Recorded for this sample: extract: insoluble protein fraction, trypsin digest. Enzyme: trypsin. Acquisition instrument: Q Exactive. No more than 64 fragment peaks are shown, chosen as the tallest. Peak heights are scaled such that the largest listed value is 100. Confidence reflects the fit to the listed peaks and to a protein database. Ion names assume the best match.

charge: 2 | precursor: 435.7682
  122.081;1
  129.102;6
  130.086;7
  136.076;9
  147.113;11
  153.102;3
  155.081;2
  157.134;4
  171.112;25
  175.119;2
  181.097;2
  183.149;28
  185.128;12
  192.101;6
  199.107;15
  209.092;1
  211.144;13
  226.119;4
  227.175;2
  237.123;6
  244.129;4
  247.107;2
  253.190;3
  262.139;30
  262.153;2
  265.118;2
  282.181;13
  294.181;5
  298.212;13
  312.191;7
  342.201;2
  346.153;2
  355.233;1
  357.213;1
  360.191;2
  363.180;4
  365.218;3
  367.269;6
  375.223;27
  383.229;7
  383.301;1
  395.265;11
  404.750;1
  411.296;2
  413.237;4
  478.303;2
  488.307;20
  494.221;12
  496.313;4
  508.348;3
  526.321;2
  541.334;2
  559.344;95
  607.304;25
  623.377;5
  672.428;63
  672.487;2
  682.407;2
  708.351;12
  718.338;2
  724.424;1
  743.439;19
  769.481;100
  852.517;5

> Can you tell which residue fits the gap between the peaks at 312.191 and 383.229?
The gap amounts to 71.038; the matching residue is alanine (A) at residue mass 71.037.

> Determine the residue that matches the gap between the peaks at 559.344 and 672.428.
The match is leucine or isoleucine (L/I): gap 113.084, residue mass 113.084.

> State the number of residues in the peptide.
It has 8 residues.

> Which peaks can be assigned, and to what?
147.11: y1 | 262.14: y2 | 375.22: y3 | 488.31: y4 | 559.34: y5 | 672.43: y6 | 769.48: y7 | 199.11: b2 | 312.19: b3 | 383.23: b4 | 496.31: b5 | 724.42: b7 | 129.10: y1-18 | 130.09: y1-17 | 244.13: y2-18 | 357.21: y3-18 | 541.33: y5-18 | 181.10: b2-18 | 294.18: b3-18 | 365.22: b4-18 | 478.30: b5-18 | 171.11: a2 | 355.23: a4 | 157.13: int. IA-28 | 183.15: int. PI-28 | 185.13: int. IA | 211.14: int. PI | 227.18: int. II | 282.18: int. PIA | 298.21: int. IAI | 342.20: int. IID | 395.27: int. PIAI | 411.30: int. IAII | 413.24: int. AIID | 508.35: int. PIAII | 623.38: int. PIAIID

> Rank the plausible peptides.
TPIAIIDK
Confidence in the match: firm, 99%
Also possible: none
Looks chimeric with: YTLMMGR/2 at m/z 436.21, with 175.12: y1 | 265.12: b2 | 363.18: y3 | 494.22: y4 | 607.30: y5 | 708.35: y6